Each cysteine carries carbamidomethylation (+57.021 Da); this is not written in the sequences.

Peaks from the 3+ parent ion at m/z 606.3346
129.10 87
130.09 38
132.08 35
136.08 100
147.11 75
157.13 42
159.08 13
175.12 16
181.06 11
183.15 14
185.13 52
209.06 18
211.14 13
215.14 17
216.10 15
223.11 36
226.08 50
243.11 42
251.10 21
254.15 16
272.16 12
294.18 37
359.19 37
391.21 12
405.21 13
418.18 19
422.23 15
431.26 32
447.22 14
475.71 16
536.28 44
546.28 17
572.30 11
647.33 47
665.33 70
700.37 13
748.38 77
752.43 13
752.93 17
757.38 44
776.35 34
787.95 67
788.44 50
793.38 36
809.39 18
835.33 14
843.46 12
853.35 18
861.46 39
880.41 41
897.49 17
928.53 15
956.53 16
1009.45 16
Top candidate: NQAYRPLLLTTDNGIK
Probability correct: 0.99
Other candidates: none found
Modified residues: none | Formula: C80H133N23O25 | Error: -1.3 ppm | Matched intensity: 45% | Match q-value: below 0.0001 | Precursor neutral mass: 1815.982 Da | Stretches of unproven order: N1-Q2, Y4-L8, N13-I15
Marked peaks: 129.10: y1-H2O+; 130.09: y1-NH3+; 136.08: Y immonium; 147.11: y1+; 226.08: b2-NH3+; 243.11: b2+; 391.21: internal AYR; 431.26: y4+; 546.28: y5+; 647.33: y6+; 748.38: y7+; 752.43: y13++; 752.93: y13++ isotope; 787.95: y14++; 861.46: y8+; 928.53: a8+; 956.53: b8+
Looks chimeric with: LASYLTSAESQENQFK (3+), giving 185.13: b2+; 272.16: b3+; 294.18: y2+; 536.28: y4+; 665.33: y5+; 793.38: y6+; 880.41: y7+; 1009.45: y8+

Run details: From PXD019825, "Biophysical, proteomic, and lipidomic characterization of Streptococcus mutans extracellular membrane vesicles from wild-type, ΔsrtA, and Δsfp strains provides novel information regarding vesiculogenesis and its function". Organism: Streptococcus mutans serotype C. The sample: material: cytoplasmic membrane; medium: Terleckyj defined medium; genotype: srtA deletion. enzyme=trypsin. Analysis was carried out on Q Exactive HF.